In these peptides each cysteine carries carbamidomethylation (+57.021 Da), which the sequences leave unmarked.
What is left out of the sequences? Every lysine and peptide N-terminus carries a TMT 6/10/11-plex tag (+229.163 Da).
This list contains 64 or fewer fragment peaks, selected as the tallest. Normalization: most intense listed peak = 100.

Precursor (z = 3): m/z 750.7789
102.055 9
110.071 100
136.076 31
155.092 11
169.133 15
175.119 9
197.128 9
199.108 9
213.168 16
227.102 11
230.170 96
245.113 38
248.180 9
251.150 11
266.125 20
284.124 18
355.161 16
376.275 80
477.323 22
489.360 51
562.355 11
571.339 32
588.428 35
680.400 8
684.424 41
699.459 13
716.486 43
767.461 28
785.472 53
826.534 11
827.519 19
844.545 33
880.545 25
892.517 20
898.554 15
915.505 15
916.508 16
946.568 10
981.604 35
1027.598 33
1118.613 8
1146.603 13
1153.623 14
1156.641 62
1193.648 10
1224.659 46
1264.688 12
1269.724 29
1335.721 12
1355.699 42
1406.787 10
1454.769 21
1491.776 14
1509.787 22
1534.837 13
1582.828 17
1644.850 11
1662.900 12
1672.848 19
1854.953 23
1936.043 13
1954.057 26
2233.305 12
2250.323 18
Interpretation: NGGLITLEELHQQVLK
Confidence in the match: almost certain, 99%
Alternatives: nothing close
Modified residues: only the fixed ones; Calculated mass: 2249.3149 Da; Mass error: -0.0 ppm; Share of listed intensity explained: 59%; Backbone bonds with an ion: 12 of 15; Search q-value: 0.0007; Source protein: Vacuolar-sorting protein SNF8 (SNF8, Q96H20); Measured neutral mass: 2249.315 Da; Order not shown by the fragments: N1-L4
Peaks accounted for: 376.275 y1+, 489.360 y2+, 588.428 y3+, 716.486 y4+, 844.545 y5+, 981.604 y6+, 571.339 b4+, 684.424 b5+, 785.472 b6+, 898.554 b7+, 1027.598 b8+, 1156.641 b9+, 1269.724 b10+, 1406.787 b11+, 1534.837 b12+, 1662.900 b13+, 699.459 y4-NH3+, 827.519 y5-NH3+, 767.461 b6-H2O+, 880.545 b7-H2O+, 2250.323 precursor+, 251.150 LH internal, 266.125 HQ internal, 102.055 E immonium, 110.071 H immonium, 230.170 cleaved tag

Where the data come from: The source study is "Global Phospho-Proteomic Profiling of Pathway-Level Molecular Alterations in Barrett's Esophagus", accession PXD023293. Sample from Homo sapiens. The sample: material: esophageal biopsy; multiplexed: Barrett's esophagus, paired adjacent normal and non-Barrett's control biopsies. Peptides were generated by digestion with trypsin. Spectra were acquired on Q Exactive HF-X. Fragment m/z values are singly charged equivalents where a charge could be assigned, and as recorded otherwise.